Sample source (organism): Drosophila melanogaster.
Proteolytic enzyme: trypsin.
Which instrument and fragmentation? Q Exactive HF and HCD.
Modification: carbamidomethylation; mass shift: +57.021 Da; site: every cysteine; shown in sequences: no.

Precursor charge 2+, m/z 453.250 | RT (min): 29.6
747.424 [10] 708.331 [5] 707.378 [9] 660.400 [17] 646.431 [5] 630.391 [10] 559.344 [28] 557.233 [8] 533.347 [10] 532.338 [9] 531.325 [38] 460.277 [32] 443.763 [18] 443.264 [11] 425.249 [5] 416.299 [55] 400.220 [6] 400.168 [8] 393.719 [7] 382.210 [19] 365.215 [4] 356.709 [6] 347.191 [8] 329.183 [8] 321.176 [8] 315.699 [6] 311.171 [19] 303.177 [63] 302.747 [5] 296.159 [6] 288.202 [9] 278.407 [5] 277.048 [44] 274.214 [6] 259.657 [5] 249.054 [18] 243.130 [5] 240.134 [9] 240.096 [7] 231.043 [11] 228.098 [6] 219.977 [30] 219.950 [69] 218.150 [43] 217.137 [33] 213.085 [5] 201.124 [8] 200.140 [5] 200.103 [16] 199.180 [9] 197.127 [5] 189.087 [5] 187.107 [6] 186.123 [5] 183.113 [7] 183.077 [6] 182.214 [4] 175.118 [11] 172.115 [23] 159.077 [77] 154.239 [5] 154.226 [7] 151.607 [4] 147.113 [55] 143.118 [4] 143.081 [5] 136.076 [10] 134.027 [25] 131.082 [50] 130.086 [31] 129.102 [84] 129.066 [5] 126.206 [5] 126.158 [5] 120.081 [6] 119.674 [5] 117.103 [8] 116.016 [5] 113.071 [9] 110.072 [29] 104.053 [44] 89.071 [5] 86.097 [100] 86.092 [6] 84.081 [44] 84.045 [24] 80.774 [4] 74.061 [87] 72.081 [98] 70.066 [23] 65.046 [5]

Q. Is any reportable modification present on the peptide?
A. No modification to report.

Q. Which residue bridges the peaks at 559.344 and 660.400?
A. The peaks are 101.056 apart, matching threonine (T) with residue mass 101.048.

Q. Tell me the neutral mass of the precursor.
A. Subtract 1.00728 from the m/z and multiply the result by 2: 904.485 Da.

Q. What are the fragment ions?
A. 72.081 = imm V, 74.061 = a1+, 84.045 = imm E-H2O, 84.081 = imm K-NH3, 86.097 = imm L/I, 129.102 = y1-H2O+, 130.086 = y1-NH3+, 131.082 = a2+, 147.113 = y1+, 159.077 = b2+, 200.140 = y2-H2O+, 201.124 = y2-NH3+, 218.150 = y2+, 228.098 = b3-H2O+, 329.183 = y3-H2O+, 347.191 = y3+, 365.215 = y7-H2O++, 393.719 = y8-H2O++, 460.277 = y4+, 559.344 = y5+, 660.400 = y6+, 747.424 = y7+

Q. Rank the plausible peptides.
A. {"TGSTVLEAK": 0.99}